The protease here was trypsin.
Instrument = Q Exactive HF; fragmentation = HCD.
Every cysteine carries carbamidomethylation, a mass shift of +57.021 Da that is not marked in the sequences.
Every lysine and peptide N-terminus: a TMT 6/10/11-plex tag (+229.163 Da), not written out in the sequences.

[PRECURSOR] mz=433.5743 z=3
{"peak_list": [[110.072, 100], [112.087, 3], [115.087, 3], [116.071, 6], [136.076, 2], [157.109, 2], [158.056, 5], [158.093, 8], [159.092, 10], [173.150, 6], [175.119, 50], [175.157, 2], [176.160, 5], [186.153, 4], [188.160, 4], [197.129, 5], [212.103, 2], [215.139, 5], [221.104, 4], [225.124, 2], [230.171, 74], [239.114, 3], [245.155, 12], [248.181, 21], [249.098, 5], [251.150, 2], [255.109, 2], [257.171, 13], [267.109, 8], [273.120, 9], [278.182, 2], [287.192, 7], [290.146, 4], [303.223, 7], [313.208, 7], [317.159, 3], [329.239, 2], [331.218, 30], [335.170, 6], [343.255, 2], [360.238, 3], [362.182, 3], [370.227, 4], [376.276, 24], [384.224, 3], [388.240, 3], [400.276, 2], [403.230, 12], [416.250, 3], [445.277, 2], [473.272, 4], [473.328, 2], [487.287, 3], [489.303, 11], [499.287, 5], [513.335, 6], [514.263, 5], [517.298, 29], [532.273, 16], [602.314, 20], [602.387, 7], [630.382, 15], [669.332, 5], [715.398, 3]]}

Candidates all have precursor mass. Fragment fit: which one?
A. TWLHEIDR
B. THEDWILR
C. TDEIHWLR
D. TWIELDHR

Answer: A
Number of matched b and y ions: 10 for A, 2 for B, 2 for C and 6 for D.

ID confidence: near certain, 99%
Marked peaks:
H immonium	110.072
R-NH3 immonium	112.087
y1-H2O	157.109
y1-NH3	158.093
W immonium	159.092
y1	175.119
tag ion	230.171
HE-CO internal	239.114
HE-H2O internal	249.098
LH internal	251.150
HE internal	267.109
y2-NH3	273.120
y2	290.146
a1	303.223
b1	331.218
y5++	335.170
b4++	384.224
y3	403.230
a2	489.303
b2-H2O	499.287
y4-H2O	514.263
b2	517.298
y4	532.273
a3	602.387
b3	630.382
y5	669.332